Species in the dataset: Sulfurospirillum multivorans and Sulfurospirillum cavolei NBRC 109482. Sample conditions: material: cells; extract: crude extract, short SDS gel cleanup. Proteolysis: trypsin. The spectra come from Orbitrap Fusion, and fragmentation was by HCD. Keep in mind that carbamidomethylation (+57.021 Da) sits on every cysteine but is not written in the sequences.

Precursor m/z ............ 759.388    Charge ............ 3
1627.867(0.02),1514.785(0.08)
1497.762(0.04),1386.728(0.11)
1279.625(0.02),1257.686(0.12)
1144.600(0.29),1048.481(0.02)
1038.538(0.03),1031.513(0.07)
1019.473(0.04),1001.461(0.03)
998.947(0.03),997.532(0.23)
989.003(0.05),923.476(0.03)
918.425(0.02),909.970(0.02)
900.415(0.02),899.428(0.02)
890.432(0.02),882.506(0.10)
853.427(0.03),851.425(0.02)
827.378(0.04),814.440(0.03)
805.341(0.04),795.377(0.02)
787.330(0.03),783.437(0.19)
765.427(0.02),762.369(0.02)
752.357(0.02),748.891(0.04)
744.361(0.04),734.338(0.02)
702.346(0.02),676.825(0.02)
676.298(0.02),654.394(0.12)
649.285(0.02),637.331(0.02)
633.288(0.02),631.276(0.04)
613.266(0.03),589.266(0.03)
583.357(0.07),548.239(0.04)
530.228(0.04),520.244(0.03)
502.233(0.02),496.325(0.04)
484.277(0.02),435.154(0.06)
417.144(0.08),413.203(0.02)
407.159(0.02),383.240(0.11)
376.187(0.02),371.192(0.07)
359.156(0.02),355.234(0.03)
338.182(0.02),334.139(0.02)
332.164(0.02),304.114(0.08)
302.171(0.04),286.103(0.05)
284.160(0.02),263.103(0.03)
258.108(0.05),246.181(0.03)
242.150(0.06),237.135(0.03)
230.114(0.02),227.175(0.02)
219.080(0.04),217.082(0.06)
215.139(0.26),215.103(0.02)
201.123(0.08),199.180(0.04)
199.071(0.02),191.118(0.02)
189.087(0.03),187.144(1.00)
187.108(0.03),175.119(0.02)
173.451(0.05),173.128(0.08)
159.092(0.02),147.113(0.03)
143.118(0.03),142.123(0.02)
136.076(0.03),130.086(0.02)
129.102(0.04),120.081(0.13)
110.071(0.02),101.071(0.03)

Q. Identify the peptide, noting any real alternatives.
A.
- TLSESMIQELFDVEASLHVK, confident

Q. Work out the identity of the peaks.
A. 147.113 y1, 246.181 y2, 383.240 y3, 496.325 y4, 583.357 y5, 654.394 y6, 783.437 y7, 882.506 y8, 997.532 y9, 1144.600 y10, 1257.686 y11, 1386.728 y12, 1514.785 y13, 1627.867 y14, 814.440 y14^2+, 923.476 y16^2+, 1031.513 y18^2+, 215.139 b2, 302.171 b3, 649.285 b6, 762.369 b7, 890.432 b8, 1019.473 b9, 1279.625 b11, 129.102 y1-H2O, 130.086 y1-NH3, 765.427 y7-H2O, 1497.762 y13-NH3, 748.891 y13-H2O^2+, 284.160 b3-H2O, 413.203 b4-H2O, 631.276 b6-H2O, 744.361 b7-H2O, 1001.461 b9-H2O, 187.144 a2, 173.128 internal LS-CO, 187.108 internal DV-CO, 189.087 internal SE-CO, 199.071 internal SE-H2O, 201.123 internal LS, 215.103 internal DV, 217.082 internal SE, 219.080 internal SM, 230.114 internal QE-CO, 237.135 internal HV, 242.150 internal IQ, 258.108 internal QE, 263.103 internal FD, 286.103 internal SES-H2O, 304.114 internal SES, 332.164 internal SMI, 338.182 internal SLH, 371.192 internal IQE, 376.187 internal LFD, 435.154 internal SESM, 484.277 internal IQEL, 502.233 internal MIQE, 101.071 immonium Q, 110.071 immonium H, 120.081 immonium F

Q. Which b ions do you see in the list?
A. b2, b3, b6, b7, b8, b9 and b11.

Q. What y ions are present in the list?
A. y1, y2, y3, y4, y5, y6, y7, y8, y9, y10, y11, y12, y13, y14, y16 and y18.

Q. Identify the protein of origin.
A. Iron chelate uptake transporter (FeCT) family, ATPase (SMUL_0093, A0AA86AIK7, Sulfurospirillum multivorans), residues 222 to 241.